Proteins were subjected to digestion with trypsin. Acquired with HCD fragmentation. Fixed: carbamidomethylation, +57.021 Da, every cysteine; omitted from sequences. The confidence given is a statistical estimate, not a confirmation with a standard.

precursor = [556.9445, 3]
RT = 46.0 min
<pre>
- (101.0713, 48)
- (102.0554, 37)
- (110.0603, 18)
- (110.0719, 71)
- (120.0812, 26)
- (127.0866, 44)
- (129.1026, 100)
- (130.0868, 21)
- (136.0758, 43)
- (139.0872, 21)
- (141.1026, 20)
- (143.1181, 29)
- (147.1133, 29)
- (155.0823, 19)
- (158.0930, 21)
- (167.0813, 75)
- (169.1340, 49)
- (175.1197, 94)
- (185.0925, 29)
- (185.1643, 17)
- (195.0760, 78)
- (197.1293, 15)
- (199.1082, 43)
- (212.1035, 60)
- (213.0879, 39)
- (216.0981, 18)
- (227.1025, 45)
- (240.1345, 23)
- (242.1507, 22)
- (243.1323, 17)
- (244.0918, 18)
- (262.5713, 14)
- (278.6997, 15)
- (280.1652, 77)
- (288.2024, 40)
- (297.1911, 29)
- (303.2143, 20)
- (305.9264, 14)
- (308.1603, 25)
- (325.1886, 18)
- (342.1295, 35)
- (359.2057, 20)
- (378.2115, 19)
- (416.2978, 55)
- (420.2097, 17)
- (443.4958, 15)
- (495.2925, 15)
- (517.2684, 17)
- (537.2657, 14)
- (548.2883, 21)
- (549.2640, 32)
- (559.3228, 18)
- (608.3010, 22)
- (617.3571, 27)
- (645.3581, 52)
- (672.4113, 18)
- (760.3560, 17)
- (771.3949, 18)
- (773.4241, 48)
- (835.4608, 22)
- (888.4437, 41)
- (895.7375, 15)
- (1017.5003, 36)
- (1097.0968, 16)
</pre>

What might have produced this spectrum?
[Delta:H(2)C(2)]-QGIETPEDQNDLRK (0.90)

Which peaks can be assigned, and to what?
147.1133 y1
303.2143 y2
416.2978 y3
645.3581 y5
773.4241 y6
888.4437 y7
1017.5003 y8
608.3010 y10^2+
155.0823 b1
212.1035 b2
325.1886 b3
129.1026 y1-H2O
130.0868 y1-NH3
378.2115 y6-H2O^2+
549.2640 y9-NH3^2+
195.0760 b2-NH3
308.1603 b3-NH3
537.2657 b5-H2O
127.0866 a1
297.1911 a3
342.1295 internal PED
101.0713 Imm-Q
102.0554 Imm-E

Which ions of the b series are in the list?
b1, b2 and b3.

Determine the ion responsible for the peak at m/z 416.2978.
Identity of m/z 416.2978: y3 - the last 3 residues (LRK), charge 1+.